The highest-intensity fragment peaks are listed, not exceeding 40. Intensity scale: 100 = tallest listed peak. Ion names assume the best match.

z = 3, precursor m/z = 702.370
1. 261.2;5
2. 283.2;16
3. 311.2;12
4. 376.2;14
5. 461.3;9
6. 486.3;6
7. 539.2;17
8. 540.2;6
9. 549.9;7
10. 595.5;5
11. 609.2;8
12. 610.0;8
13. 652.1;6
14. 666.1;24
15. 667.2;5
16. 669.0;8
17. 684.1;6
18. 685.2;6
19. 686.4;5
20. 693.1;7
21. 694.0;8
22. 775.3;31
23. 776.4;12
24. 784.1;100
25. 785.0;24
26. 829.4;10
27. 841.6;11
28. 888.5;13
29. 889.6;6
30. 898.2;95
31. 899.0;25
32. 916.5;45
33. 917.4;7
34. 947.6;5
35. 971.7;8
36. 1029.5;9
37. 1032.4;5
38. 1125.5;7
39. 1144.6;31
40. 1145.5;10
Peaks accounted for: y7 (775.3); y8 (888.5); y10(2+) (549.9); y14(2+) (784.1); y15(2+) (841.6); y16(2+) (898.2); y17(2+) (971.7); b2 (311.2); b4 (539.2); b10(2+) (609.2); b11(2+) (666.1); y6-H2O (686.4); a2 (283.2); b4 iso1 (540.2); y7 iso1 (776.4); y8 iso1 (889.6)
Ranked matches:
  YFLDPHFSPLLADDTILK | 90%
PTMs: none | Calculated monoisotopic mass: 2104.0881 Da | Matched intensity: 58% | Source protein: Arylacetamide deacetylase (CGI_10002724, K1PE49) | Location: 391-408 | Taxon: Magallana gigas

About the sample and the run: Sampled organism(s): Magallana gigas. Recorded for this sample: material: gill mitochondria; extract: phosphoprotein-enriched mitochondrial proteins. Proteins were subjected to digestion with trypsin. Fragments were measured at unit resolution, so match them within 0.5 m/z.